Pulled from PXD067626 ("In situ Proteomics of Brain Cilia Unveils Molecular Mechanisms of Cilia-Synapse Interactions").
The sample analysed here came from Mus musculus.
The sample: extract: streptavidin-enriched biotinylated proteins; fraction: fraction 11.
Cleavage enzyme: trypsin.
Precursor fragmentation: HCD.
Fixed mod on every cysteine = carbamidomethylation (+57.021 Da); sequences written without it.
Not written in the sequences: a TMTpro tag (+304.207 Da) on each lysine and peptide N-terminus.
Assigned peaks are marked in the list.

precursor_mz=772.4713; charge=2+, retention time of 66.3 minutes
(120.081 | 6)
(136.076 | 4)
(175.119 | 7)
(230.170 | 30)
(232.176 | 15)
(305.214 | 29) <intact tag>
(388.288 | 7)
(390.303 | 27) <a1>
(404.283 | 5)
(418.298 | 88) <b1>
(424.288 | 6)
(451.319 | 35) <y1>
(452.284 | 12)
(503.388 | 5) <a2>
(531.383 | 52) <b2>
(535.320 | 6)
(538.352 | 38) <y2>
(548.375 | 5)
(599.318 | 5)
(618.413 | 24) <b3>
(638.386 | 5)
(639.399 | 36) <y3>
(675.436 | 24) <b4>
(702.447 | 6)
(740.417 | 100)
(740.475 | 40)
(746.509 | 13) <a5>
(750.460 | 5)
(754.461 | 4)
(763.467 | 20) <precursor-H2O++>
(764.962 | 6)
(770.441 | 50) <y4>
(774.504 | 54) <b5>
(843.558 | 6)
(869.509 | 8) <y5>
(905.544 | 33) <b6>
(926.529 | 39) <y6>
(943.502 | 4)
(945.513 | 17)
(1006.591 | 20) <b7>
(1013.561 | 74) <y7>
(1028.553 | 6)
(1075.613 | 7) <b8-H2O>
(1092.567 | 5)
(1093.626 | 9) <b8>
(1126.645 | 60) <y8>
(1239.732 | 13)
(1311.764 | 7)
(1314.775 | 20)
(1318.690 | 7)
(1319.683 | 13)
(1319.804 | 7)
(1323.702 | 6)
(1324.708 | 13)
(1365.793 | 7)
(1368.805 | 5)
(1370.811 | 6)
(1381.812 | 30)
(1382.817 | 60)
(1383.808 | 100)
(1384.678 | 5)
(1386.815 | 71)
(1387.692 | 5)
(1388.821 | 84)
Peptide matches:
1. LISGVMTSK: firm, 99%
Elemental formula: C56[13C]14H124N12[15N]4O19S
Error: -1.3 ppm
Share of listed intensity explained: 49%
Backbone bonds with an ion: 8 of 8
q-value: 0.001
Precursor neutral mass: 1542.928 Da